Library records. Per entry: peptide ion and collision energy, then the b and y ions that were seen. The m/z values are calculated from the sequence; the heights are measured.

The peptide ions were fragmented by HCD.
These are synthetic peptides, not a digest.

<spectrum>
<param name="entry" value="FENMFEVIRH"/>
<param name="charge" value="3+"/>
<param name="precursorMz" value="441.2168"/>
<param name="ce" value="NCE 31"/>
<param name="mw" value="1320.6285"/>
<mz>156.08 262.67 277.12 312.18 327.19 391.16 400.72 425.26 466.24 522.20 523.27 524.33 587.79 653.37 800.44 931.48</mz>
<RelativeIntensity>999 60 340 230 40 380 110 490 80 100 90 589 60 709 639 80</RelativeIntensity>
<annotation>"y1" "y4^2+" "b2" "y2" "y5^2+" "b3" "y6^2+" "y3" "y7^2+" "b4" "y8^2+" "y4" "y9^2+" "y5" "y6" "y7"</annotation>
</spectrum>

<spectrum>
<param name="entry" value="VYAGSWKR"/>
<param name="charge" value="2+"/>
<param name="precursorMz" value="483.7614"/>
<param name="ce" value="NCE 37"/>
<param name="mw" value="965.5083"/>
<mz>175.12 263.14 288.67 303.21 317.18 352.70 434.23 489.29 576.33 633.35 704.38 867.45</mz>
<RelativeIntensity>210 150 20 40 60 100 50 50 60 410 999 310</RelativeIntensity>
<annotation>"y1" "b2" "y4^2+" "y2" "y5^2+" "y6^2+" "y7^2+" "y3" "y4" "y5" "y6" "y7"</annotation>
</spectrum>

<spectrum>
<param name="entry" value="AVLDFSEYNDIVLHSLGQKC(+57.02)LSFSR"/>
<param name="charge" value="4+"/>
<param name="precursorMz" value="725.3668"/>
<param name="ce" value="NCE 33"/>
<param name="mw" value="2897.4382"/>
<mz>171.11 175.12 262.15 284.20 399.22 409.22 449.23 473.91 496.25 541.77 546.29 582.32 598.32 609.34 633.32 641.83 658.68 710.36 713.03 756.05 766.90 769.37 785.06 816.44 834.08 872.42 872.98 897.46 930.49 987.51 1025.52 1069.05 1082.54 1133.57 1177.08 1195.63 1250.62 1282.66 1308.13 1419.72 1532.80 1631.87</mz>
<RelativeIntensity>999 110 50 140 160 70 60 20 250 90 30 20 60 200 30 260 60 619 110 50 500 380 100 599 60 30 290 180 320 649 60 609 360 210 380 180 50 380 40 230 140 40</RelativeIntensity>
<annotation>"b2" "y1" "y2" "b3" "b4" "y3" "y7^2+" "y12^3+" "y4" "y9^2+" "b5" "y15^3+" "y10^2+" "y5" "b6" "y11^2+" "y17^3+" "y12^2+" "y18^3+" "y19^3+" "y13^2+" "y6" "y20^3+" "y14^2+" "y21^3+" "y22^3+" "y15^2+" "y7" "y16^2+" "y17^2+" "y8" "y18^2+" "y9" "y19^2+" "y20^2+" "y10" "y21^2+" "y11" "y22^2+" "y12" "y13" "y14"</annotation>
</spectrum>

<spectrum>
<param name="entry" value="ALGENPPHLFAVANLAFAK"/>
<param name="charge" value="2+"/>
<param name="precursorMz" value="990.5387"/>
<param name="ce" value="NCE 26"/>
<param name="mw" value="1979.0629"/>
<mz>147.11 218.15 242.15 365.22 371.19 436.26 485.24 549.34 582.29 651.37 659.35 663.38 679.34 699.90 716.37 734.42 748.42 772.91 805.45 808.43 816.40 833.49 869.97 881.97 898.48 904.53 917.49 929.48 955.02 1051.59 1076.55 1147.59 1164.68 1246.66 1301.74 1398.79 1431.74 1495.84 1544.82 1615.86 1762.93</mz>
<RelativeIntensity>40 80 10 170 40 80 130 40 60 40 50 40 10 40 70 90 999 130 280 80 80 60 40 40 190 80 60 130 30 170 70 30 80 80 10 140 20 180 10 60 10</RelativeIntensity>
<annotation>"y1" "y2" "b3" "y3" "b4" "y4" "b5" "y5" "b6" "y12^2+" "b13^2+" "y6" "b7" "y13^2+" "b14^2+" "y7" "y14^2+" "b15^2+" "y15^2+" "b16^2+" "b8" "y8" "y16^2+" "b17^2+" "y17^2+" "y9" "b18^2+" "b9" "y18^2+" "y10" "b10" "b11" "y11" "b12" "y12" "y13" "b14" "y14" "b15" "b16" "b17"</annotation>
</spectrum>

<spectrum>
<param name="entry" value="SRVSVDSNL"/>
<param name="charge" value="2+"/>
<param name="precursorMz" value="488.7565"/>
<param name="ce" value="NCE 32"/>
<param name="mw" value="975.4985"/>
<mz>132.10 244.14 246.14 322.67 343.21 366.19 430.24 529.31 644.34 731.37 845.41</mz>
<RelativeIntensity>170 80 50 40 40 30 220 340 999 300 480</RelativeIntensity>
<annotation>"y1" "b2" "y2" "b6^2+" "b3" "b7^2+" "b4" "b5" "b6" "b7" "b8"</annotation>
</spectrum>

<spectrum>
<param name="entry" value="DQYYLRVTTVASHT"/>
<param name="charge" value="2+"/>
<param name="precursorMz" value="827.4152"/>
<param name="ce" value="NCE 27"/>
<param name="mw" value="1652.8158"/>
<mz>120.07 244.09 257.12 344.16 407.16 415.19 514.26 520.26 570.22 570.79 615.31 620.32 624.34 655.84 683.30 699.36 705.87 716.36 767.89 769.90 815.43 839.40 938.47 971.53 1039.52 1084.61 1140.57 1239.64 1247.67 1310.67 1397.71 1410.74</mz>
<RelativeIntensity>30 340 979 569 160 569 130 20 60 40 120 50 60 90 30 40 130 80 539 629 40 70 70 50 120 60 150 420 70 609 999 50</RelativeIntensity>
<annotation>"y1" "b2" "y2" "y3" "b3" "y4" "y5" "b8^2+" "b4" "b9^2+" "y6" "b10^2+" "y11^2+" "b11^2+" "b5" "b12^2+" "y12^2+" "y7" "b13^2+" "y13^2+" "y8" "b6" "b7" "y9" "b8" "y10" "b9" "b10" "y11" "b11" "b12" "y12"</annotation>
</spectrum>

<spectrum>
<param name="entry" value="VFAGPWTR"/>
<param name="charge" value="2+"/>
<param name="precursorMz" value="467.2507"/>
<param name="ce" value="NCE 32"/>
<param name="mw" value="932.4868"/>
<mz>175.12 247.14 276.17 280.15 308.66 318.18 462.25 559.30 616.32 687.36 834.43</mz>
<RelativeIntensity>50 200 10 70 30 20 30 120 330 999 230</RelativeIntensity>
<annotation>"y1" "b2" "y2" "y4^2+" "y5^2+" "b3" "y3" "y4" "y5" "y6" "y7"</annotation>
</spectrum>

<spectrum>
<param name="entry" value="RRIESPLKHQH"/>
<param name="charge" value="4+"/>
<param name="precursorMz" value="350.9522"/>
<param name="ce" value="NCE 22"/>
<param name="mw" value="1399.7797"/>
<mz>156.08 211.10 275.15 278.17 284.14 321.69 327.54 331.69 370.21 373.22 380.22 415.91 421.19 423.73 426.76 490.80 549.29 559.33</mz>
<RelativeIntensity>350 639 80 60 120 539 30 40 70 130 30 340 539 90 999 819 160 20</RelativeIntensity>
<annotation>"y1" "y3^2+" "y4^2+" "b4^2+" "y2" "b5^2+" "b8^3+" "y5^2+" "b6^2+" "b9^3+" "y6^2+" "b10^3+" "y3" "y7^2+" "b7^2+" "b8^2+" "y4" "b9^2+"</annotation>
</spectrum>